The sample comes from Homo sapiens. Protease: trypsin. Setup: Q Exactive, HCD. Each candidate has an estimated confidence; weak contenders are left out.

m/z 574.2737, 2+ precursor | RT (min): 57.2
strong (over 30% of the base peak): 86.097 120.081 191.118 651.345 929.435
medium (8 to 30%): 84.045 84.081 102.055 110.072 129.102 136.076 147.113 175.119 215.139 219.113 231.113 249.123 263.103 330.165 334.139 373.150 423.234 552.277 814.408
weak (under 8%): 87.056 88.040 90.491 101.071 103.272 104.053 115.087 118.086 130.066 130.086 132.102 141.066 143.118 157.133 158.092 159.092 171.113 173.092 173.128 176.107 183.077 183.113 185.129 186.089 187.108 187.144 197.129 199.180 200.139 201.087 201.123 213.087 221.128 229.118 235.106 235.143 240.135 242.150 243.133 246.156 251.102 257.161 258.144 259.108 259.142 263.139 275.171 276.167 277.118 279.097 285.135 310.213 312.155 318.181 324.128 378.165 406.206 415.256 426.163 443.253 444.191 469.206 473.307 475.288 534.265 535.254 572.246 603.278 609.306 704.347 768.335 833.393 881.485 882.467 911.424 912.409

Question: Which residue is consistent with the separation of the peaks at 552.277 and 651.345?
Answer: Subtraction gives 99.068, which matches the residue mass of valine (V) (99.068).

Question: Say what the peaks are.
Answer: imm. E-H2O 84.045, imm. D 88.040, imm. E 102.055, imm. F 120.081, imm. Y 136.076, y1-NH3 158.092, y1 175.119, a2 191.118, internal VE-CO 201.123, b2 219.113, internal FT-CO 221.128, internal VE 229.118, internal FT-H2O 231.113, internal FD-CO 235.106, internal YV-CO 235.143, internal FT 249.123, internal DY-CO 251.102, internal EF-H2O 259.108, y2-NH3 259.142, internal FD 263.103, internal YV 263.139, y2 276.167, internal EF 277.118, internal DY 279.097, b3 334.139, internal DYV 378.165, y3-NH3 406.206, y3 423.234, internal FDY 426.163, y4-H2O 534.265, y4-NH3 535.254, y4 552.277, y5 651.345, y6 814.408, y7-H2O 911.424, y7-NH3 912.409, y7 929.435

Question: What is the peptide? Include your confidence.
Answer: AFDYVEFTR - 0.99

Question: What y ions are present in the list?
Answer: y1, y2, y3, y4, y5, y6 and y7.

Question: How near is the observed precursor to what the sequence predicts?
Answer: Error in ppm: -1.5 (calculated m/z 574.2746).